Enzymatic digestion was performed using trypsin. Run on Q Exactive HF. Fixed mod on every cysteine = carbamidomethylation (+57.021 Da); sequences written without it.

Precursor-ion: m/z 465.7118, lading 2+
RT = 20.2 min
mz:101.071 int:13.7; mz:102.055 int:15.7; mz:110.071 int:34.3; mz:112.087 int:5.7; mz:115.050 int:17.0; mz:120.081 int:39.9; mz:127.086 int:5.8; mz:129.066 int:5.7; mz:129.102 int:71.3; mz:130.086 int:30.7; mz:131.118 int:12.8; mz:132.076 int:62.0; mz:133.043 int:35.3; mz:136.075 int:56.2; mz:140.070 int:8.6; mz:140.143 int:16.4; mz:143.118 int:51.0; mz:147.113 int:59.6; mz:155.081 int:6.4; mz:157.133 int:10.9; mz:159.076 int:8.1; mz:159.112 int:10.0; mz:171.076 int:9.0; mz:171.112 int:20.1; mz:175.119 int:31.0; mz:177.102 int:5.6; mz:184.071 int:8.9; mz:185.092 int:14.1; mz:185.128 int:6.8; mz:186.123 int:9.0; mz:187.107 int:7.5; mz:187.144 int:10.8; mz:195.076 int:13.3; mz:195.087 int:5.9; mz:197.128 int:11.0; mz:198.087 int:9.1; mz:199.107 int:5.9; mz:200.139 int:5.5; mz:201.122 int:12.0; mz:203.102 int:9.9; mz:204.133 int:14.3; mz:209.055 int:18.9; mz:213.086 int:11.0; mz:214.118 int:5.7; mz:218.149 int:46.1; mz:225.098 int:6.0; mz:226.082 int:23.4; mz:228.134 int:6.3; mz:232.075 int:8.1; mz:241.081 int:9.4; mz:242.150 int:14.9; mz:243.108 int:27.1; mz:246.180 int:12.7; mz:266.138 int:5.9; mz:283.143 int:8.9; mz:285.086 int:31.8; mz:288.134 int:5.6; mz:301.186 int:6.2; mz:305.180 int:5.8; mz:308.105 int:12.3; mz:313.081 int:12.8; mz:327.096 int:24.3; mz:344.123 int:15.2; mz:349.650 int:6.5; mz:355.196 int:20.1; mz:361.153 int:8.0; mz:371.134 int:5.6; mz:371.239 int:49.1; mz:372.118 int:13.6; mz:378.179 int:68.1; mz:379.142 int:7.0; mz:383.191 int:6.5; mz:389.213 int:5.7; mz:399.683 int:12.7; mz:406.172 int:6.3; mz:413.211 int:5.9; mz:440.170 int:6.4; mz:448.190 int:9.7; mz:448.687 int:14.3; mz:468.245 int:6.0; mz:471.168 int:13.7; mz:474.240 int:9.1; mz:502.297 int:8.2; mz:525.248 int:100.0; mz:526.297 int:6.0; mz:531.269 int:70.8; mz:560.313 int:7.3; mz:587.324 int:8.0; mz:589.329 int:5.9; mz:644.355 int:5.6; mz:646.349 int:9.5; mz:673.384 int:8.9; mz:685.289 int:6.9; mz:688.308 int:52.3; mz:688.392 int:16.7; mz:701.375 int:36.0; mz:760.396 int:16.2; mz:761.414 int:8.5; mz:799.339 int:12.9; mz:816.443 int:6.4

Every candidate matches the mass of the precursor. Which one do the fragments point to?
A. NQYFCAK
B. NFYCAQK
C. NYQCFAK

It's A: NQYFCAK. b and y ions matched: 7 for A, 1 for B and 4 for C.

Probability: 99%
Peak assignments: y_4 at 525.25; y_1-H2O at 129.10; y_3 at 378.18; y_1 at 147.11; imm(Y) at 136.08; y_5 at 688.31; y_2 at 218.15; imm(F) at 120.08; imm(C(cam)) at 133.04; y_1-NH3 at 130.09; b_2 at 243.11; b_2-NH3 at 226.08; imm(Q) at 101.07; int(YFC) at 471.17; y_6-NH3 at 799.34; y_2-NH3 at 201.12; y_3-NH3 at 361.15; int(FCA) at 379.14; b_3 at 406.17; b_2-H2O at 225.10; y_2-H2O at 200.14